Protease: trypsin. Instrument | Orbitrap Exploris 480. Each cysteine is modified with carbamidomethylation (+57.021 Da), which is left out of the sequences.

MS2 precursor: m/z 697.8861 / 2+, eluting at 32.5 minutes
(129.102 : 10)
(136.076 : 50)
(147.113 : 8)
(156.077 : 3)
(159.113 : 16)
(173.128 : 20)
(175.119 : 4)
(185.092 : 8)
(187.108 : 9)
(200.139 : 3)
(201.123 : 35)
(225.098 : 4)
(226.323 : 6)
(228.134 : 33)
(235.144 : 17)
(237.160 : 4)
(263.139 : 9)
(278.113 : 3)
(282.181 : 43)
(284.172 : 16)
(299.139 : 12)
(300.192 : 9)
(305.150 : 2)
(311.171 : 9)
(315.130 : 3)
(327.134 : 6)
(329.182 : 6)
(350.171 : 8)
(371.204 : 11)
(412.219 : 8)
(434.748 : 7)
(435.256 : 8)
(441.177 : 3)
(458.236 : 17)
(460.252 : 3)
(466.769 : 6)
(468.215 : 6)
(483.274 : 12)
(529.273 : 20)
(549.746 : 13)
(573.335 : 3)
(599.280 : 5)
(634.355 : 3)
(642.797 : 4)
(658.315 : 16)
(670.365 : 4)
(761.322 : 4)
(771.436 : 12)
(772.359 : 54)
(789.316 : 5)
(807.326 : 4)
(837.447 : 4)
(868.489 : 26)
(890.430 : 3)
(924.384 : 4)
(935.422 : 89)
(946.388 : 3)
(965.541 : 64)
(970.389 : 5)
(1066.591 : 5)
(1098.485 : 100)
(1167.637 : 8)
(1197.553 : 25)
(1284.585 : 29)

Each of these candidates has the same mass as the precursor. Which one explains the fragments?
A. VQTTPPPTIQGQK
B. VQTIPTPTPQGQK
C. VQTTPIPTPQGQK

(A)
Matching the b and y ions to the spectrum gives 12 for A, 6 for B and 10 for C.

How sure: 99%
Labelled peaks: 965.54 is y9, 228.13 is b2, 868.49 is y8, 771.44 is y7, 483.27 is y9^2, 129.10 is y1-H2O, 311.17 is b3-H2O, 147.11 is y1, 412.22 is b4-H2O, 1167.64 is y11, 434.75 is y8^2, 329.18 is b3, 1066.59 is y10, 460.25 is y4, 200.14 is a2, 634.36 is internal PPPTIQ, 573.34 is y5